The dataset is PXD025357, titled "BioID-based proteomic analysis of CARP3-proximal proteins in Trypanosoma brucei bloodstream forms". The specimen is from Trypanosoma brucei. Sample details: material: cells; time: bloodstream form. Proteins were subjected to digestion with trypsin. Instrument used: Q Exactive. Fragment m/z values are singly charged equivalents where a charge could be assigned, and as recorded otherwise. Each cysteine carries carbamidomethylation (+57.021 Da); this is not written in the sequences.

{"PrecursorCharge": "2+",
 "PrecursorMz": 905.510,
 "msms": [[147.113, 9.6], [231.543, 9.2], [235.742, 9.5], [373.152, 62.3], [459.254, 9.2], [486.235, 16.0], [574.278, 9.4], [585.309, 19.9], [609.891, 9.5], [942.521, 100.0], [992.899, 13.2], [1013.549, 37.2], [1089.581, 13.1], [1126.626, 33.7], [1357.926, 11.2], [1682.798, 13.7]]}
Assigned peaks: 147.113 -> y1, 942.521 -> y9, 1013.549 -> y10, 1126.626 -> y11, 373.152 -> b3, 486.235 -> b4, 585.309 -> b5
Candidate sequences:
- WADIVVIAPLDANTLAK: 0.90
Mods: none | Intensity explained: 74% | Bonds covered: 7 of 16 | Protein match: Flavoprotein domain-containing protein (Tb06.5F5.610, Q583P0) | Location: 89-105 | Neutral mass: 1809.005 Da